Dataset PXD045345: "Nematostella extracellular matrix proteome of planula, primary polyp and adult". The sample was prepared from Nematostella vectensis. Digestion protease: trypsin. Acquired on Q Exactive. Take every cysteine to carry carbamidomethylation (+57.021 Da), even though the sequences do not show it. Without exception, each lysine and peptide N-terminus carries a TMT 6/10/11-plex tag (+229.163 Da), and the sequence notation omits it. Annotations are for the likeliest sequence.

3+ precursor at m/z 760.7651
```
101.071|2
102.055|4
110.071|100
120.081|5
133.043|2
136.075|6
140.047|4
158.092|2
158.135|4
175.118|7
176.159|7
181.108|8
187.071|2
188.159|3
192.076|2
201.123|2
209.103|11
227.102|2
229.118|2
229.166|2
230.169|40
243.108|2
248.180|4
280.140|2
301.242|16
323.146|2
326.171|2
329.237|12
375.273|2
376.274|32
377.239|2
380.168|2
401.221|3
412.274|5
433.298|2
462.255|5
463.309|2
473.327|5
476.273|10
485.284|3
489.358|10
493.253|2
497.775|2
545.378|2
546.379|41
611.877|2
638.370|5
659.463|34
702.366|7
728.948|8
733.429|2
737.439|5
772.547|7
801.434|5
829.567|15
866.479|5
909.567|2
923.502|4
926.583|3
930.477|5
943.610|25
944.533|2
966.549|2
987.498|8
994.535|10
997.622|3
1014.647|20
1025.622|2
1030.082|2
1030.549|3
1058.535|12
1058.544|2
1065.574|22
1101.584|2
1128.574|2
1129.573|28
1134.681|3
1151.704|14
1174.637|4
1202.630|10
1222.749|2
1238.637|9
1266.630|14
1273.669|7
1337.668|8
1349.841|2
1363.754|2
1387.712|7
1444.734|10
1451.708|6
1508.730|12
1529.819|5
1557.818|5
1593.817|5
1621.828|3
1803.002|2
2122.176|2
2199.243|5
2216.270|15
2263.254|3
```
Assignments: y1 +K (376.274), y2 +L (489.358), y3 +G (546.379), y4 +L (659.463), y5 +L (772.547), y6 +G (829.567), y7 +N (943.610), y8 +A (1014.647), y9 +H (1151.704), y10 +A (1222.749), y10++ (611.877), b1 +V (329.237), b2 +M[Oxidation] (476.273), b4 +PE (702.366), b5 +V (801.434), b6 +E (930.477), b7 +G (987.498), b8 +A (1058.535), b9 +A (1129.573), b10 +H (1266.630), b11 +A (1337.668), b12 +N (1451.708), b13 +G (1508.730), b14 +L (1621.828), y7-NH3 (926.583), y8-NH3 (997.622), y9-NH3 (1134.681), b2-CH4SO (412.274), b4-CH4SO (638.370), b5-CH4SO (737.439), b6-CH4SO (866.479), b7-CH4SO (923.502), b8-CH4SO (994.535), b9-CH4SO (1065.574), b10-CH4SO (1202.630), b11-CH4SO (1273.669), b12-CH4SO (1387.712), b13-CH4SO (1444.734), b14-CH4SO (1557.818), a1 (301.242), a9 (1101.584), a10 (1238.637), a14 (1593.817), int(AH-CO) (181.108), int(EG) (187.071), int(EV-CO) (201.123), int(AH) (209.103), int(PE) (227.102), int(EV) (229.118), int(ANG) (243.108), int(AAH) (280.140), int(HAN) (323.146), int(PEV) (326.171), int(HANG) (380.168), imm(E) (102.055), imm(H) (110.071), tag ion (230.169)
Peptide: VM[Oxidation]PEVEGAAHANGLLGLK (0.99)
Molecular formula: C95[13C]8H172N24[15N]2O29S
Monoisotopic mass: 2279.2713 Da
Intensity explained: 82%
Backbone bonds with an ion: 16 of 17
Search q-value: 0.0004
Taxon: Nematostella vectensis
Stretches of unproven order: P3-E4